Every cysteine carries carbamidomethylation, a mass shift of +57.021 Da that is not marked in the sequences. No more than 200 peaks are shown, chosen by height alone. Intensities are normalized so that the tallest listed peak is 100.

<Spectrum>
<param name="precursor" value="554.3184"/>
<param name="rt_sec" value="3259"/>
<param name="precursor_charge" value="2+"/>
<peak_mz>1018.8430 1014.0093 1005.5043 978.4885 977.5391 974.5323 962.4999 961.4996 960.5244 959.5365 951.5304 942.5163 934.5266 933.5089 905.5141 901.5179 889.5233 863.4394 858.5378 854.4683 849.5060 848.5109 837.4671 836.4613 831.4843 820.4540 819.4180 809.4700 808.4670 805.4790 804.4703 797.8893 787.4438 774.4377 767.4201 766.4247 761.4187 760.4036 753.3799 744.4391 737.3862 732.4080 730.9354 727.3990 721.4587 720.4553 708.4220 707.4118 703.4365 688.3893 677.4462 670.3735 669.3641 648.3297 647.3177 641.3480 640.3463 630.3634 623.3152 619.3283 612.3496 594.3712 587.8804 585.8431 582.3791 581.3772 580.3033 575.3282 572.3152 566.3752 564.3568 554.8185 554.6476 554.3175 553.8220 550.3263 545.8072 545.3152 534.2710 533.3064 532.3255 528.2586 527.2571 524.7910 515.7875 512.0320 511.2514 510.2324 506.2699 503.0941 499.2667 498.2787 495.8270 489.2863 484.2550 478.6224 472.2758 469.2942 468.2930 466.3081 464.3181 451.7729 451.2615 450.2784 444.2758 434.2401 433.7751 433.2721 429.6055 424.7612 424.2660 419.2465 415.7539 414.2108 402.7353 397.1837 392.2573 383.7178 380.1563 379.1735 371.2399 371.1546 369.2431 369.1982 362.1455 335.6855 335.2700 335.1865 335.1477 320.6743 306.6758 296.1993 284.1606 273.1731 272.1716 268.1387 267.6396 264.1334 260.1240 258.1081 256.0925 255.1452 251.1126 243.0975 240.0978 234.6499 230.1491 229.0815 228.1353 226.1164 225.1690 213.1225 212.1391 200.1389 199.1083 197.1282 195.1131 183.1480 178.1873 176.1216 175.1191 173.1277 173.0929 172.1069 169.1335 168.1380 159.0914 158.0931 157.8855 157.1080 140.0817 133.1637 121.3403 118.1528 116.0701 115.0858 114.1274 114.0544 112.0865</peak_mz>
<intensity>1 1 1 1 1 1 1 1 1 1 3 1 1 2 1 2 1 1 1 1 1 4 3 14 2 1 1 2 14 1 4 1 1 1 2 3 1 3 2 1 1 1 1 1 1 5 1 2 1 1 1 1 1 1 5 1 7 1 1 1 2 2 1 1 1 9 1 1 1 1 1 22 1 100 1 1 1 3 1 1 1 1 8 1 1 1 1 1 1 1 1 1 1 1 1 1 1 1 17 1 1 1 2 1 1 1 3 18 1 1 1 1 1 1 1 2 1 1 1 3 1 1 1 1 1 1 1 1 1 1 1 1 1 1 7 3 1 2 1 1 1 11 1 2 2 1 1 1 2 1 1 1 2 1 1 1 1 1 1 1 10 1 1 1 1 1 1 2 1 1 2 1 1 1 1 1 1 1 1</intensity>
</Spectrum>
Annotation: y1 +R (175.1191) | y2 +P (272.1716) | y3 +V (371.2399) | y4 +P (468.2930) | y4²⁺ (234.6499) | y5 +L (581.3772) | y6²⁺ +R (369.2431) | y7²⁺ +Q (433.2721) | b1 +[Acetyl]-A (114.0544) | b2 +E (243.0975) | b3 +Q (371.1546) | b4 +R (527.2571) | b4²⁺ (264.1334) | b5 +L (640.3463) | b5²⁺ (320.6743) | b6²⁺ +P (369.1982) | b7 +V (836.4613) | b8 +P (933.5089) | y1-H2O (157.1080) | y1-NH3 (158.0931) | y2-NH3 (255.1452) | y4-NH3 (451.2615) | y6-NH3 (720.4553) | y7-NH3 (848.5109) | y7-NH3²⁺ (424.7612) | b4-NH3 (510.2324) | b5-NH3 (623.3152) | a5 (612.3496) | a7 (808.4670) | a8 (905.5141) | precursor-H2O²⁺ (545.3152) | precursor-NH3²⁺ (545.8072) | precursor²⁺ (554.3175) | PV-CO internal (169.1335) | PV internal (197.1282) | EQ-H2O internal (240.0978) | EQ internal (258.1081) | EQR internal (414.2108) | immonium R-NH3 (112.0865) | y1 M+1 (176.1216) | y2 M+1 (273.1731) | y7²⁺ M+1 (433.7751) | y4 M+1 (469.2942) | b4 M+1 (528.2586) | precursor²⁺ M+1 (554.8185) | y5 M+1 (582.3791) | b5 M+1 (641.3480) | y6-NH3 M+1 (721.4587) | a7 M+1 (809.4700) | b7 M+1 (837.4671)
Suggested sequence: [Acetyl]-AEQRLPVPR, 0.99
Modifications: acetylation on the N-terminus
Elemental formula: C48H82N16O14
Calculated monoisotopic mass: 1106.6196 Da
Intensity explained: 72%
Cleavages seen: 8 of 8
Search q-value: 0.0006
Source protein: tRNA wybutosine-synthesizing protein 5 (Tyw5, A2RSX7)
Residues: 2-10
Taxon: Mus musculus
Measured neutral mass: 1106.622 Da
Stretches of unproven order: none

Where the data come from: The sample was prepared from Mus musculus. Recorded for this sample: strain: C57BL/6; material: primary cortical neurons (embryonic, 7 days in vitro); medium: neurobasal medium with B27; extract: N-terminal peptide enrichment (TAILS); fraction: fraction 1. Digestion protease: trypsin. Mass spectrometer: LTQ Orbitrap. Fragmentation method: HCD.